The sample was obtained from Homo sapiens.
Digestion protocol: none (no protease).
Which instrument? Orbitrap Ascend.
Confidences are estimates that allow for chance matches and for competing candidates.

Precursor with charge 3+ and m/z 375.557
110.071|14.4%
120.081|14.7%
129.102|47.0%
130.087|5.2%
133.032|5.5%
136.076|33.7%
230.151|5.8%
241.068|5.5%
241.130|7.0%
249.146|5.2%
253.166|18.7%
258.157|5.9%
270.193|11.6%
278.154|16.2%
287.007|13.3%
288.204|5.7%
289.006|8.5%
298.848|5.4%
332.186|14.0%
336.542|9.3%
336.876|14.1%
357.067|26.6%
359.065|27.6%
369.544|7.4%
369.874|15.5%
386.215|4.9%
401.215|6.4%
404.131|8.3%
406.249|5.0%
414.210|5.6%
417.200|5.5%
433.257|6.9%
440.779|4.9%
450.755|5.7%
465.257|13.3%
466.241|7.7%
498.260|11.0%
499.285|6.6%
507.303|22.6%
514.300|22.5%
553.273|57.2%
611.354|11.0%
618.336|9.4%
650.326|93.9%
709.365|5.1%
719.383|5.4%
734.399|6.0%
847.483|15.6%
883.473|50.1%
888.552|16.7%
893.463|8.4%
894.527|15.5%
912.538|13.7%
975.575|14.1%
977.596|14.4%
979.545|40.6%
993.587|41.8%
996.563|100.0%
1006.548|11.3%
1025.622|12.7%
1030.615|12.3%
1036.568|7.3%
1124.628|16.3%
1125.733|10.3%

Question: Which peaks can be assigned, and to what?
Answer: 288.204 [y2+ +RI] | 996.563 [y8+] | 230.151 [b2+ +KT] | 979.545 [y8-NH3+] | 249.146 [b4-NH3++]

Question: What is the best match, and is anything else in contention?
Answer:
1. KTRQPPERI - 99%
Likely interfering peptide: IRYGQTKKM (3+), giving 270.193 [b2+] | 278.154 [y2+] | 406.249 [y3+] | 433.257 [b3+] | 618.336 [b5+] | 719.383 [b6+] | 847.483 [b7+] | 975.575 [b8+]